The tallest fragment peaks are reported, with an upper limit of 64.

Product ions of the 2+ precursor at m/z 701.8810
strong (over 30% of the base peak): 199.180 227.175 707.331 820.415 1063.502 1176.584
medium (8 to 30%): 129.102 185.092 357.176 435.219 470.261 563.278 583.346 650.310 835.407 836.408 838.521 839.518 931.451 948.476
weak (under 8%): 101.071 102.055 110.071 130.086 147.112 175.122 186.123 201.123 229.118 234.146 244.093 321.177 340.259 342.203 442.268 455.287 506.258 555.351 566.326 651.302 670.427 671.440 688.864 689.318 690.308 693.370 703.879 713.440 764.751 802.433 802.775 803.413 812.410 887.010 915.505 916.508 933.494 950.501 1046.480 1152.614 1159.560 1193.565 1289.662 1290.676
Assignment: ILLDQIGSGANSSK (confidence 0.99)
Elemental formula: C59H103N17O22
Precursor error: +0.8 ppm
Backbone bonds with an ion: 13 of 13
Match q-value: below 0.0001
Source protein: UvrABC system protein A (Amuc_2176, B2UPV5)
Taxon: Akkermansia muciniphila
Order not fixed by the main ion series: none
Peak annotations: 147.11: y(1), 234.15: y(2), 321.18: y(3), 435.22: y(4), 506.26: y(5), 563.28: y(6), 650.31: y(7), 707.33: y(8), 820.42: y(9), 948.48: y(10), 1063.50: y(11), 1176.58: y(12), 1289.66: y(13), 227.18: b(2), 340.26: b(3), 455.29: b(4), 583.35: b(5), 129.10: y(1)-H2O, 130.09: y(1)-NH3, 689.32: y(8)-H2O, 690.31: y(8)-NH3, 931.45: y(10)-NH3, 1046.48: y(11)-NH3, 1159.56: y(12)-NH3, 199.18: a(2), 555.35: a(5), 693.37: precursor-NH3^2, 201.12: int LD-CO, 229.12: int LD, 244.09: int DQ, 342.20: int LLD, 357.18: int LDQ, 470.26: int LLDQ, 101.07: imm(Q), 1290.68: y(13) 13C

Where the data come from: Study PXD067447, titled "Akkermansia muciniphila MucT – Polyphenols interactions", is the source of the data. The biological source of the sample is Akkermansia muciniphila ATCC BAA-835. Experimental condition: strain: MucT (ATCC BAA-835); material: cells; medium: basal medium; treatment: vehicle control; time: 21 h. Proteins were digested with trypsin. Fragmentation was carried out by HCD, with Orbitrap Exploris 480 as the instrument.